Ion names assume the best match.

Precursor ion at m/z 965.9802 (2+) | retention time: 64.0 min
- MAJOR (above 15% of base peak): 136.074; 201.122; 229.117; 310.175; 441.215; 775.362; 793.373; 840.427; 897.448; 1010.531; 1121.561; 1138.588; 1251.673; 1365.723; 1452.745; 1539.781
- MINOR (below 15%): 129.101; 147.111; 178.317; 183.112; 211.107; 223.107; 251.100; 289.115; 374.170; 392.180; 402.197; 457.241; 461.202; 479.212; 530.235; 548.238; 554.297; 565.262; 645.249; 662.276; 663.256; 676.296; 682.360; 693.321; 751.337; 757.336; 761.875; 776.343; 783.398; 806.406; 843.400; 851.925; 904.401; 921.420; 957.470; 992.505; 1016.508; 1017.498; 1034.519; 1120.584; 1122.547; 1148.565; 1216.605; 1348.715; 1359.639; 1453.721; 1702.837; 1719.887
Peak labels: 147.111: y1 +K; 310.175: y2 +Y; 441.215: y3 +M; 554.297: y4 +I; 682.360: y5 +Q; 783.398: y6 +T; 840.427: y7 +G; 897.448: y8 +G; 1010.531: y9 +L; 1138.588: y10 +Q; 1251.673: y11 +L; 1365.723: y12 +N; 1452.745: y13 +S; 1539.781: y14 +S; 1702.837: y15 +Y; 851.925: y15++; 229.117: b2 +EV; 392.180: b3 +Y; 479.212: b4 +S; 793.373: b7 +SNL; 921.420: b8 +Q; 1034.519: b9 +L; 1148.565: b11 +GG; 129.101: y1-H2O; 1120.584: y10-H2O; 1121.561: y10-NH3; 761.875: y14-NH3++; 211.107: b2-H2O; 374.170: b3-H2O; 461.202: b4-H2O; 548.238: b5-H2O; 662.276: b6-H2O; 663.256: b6-NH3; 775.362: b7-H2O; 776.343: b7-NH3; 904.401: b8-NH3; 1016.508: b9-H2O; 1359.639: b13-H2O; 201.122: a2; 957.470: prec-NH3++; 223.107: int. YS-CO; 251.100: int. YS; 289.115: int. SSN; 402.197: int. SSNL; 136.074: immonium Y
Top candidate: EVYSSNLQLGGTQIMYK (prob. 99%)
Theoretical neutral mass: 1929.9506 Da | Neutral mass: 1929.946 Da

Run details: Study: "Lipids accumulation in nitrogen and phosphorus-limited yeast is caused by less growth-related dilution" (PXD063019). Organisms in this study: Yarrowia lipolytica and Rhodotorula toruloides. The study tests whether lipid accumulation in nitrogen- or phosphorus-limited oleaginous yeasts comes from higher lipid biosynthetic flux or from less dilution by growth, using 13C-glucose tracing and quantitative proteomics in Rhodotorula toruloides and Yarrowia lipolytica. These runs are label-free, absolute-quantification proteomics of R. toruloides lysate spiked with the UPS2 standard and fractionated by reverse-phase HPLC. Conditions of this sample: strain: IFO0880; material: cells; method: label-free data-dependent acquisition, Orbitrap Fusion Lumos. Proteins were cut into peptides with trypsin. The spectra were recorded with HCD fragmentation.